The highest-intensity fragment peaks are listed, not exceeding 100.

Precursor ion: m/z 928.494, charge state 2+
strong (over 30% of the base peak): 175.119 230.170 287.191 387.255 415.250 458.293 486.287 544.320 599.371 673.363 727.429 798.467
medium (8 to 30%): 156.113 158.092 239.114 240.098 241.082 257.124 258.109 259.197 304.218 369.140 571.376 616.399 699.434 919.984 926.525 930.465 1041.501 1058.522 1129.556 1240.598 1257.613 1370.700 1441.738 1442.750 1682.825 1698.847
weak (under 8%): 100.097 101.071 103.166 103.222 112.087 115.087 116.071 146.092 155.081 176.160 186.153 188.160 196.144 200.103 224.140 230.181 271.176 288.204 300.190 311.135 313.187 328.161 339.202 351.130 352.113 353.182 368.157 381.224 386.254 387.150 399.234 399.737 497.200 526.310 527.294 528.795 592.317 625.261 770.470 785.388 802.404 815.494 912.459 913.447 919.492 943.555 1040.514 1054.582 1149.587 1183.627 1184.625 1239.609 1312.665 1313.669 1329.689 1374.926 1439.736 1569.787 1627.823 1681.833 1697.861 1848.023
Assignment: (tmt)-GQALQAQQEEQQLR 0.99
Modified residues: a TMT 6/10/11-plex tag on the N-terminus
Chemical formula: C74[13C]4H131N24[15N]O27
Intensity explained: 80%
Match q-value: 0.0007
Protein match: Pericentrin (Pcnt, P48725)
Protein positions: 2303-2316
Peak assignments: 175.12 -> y1, 288.20 -> y2, 544.32 -> y4, 673.36 -> y5, 802.40 -> y6, 930.47 -> y7, 1058.52 -> y8, 1129.56 -> y9, 1257.61 -> y10, 1370.70 -> y11, 1441.74 -> y12, 1569.79 -> y13, 287.19 -> b1, 415.25 -> b2, 486.29 -> b3, 599.37 -> b4, 727.43 -> b5, 798.47 -> b6, 926.53 -> b7, 1054.58 -> b8, 1183.63 -> b9, 1312.67 -> b10, 158.09 -> y1-NH3, 271.18 -> y2-NH3, 399.23 -> y3-NH3, 526.31 -> y4-H2O, 527.29 -> y4-NH3, 912.46 -> y7-H2O, 1040.51 -> y8-H2O, 1041.50 -> y8-NH3, 1239.61 -> y10-H2O, 1240.60 -> y10-NH3, 259.20 -> a1, 387.26 -> a2, 458.29 -> a3, 571.38 -> a4, 699.43 -> a5, 770.47 -> a6, 919.49 -> parent-H2O 2+, 919.98 -> parent-NH3 2+, 200.10 -> int QA, 240.10 -> int QE-H2O, 257.12 -> int QQ, 258.11 -> int QE, 313.19 -> int QAL, 328.16 -> int QAQ, 369.14 -> int QEE-H2O, 387.15 -> int QEE, 101.07 -> imm Q, 112.09 -> imm R-NH3, 230.17 -> whole tag, 1442.75 -> y12 iso1

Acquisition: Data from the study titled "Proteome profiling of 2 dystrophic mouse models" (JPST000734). Sample: Mus musculus. Cleavage enzyme: trypsin. MS/MS on Q Exactive, fragmentation by HCD.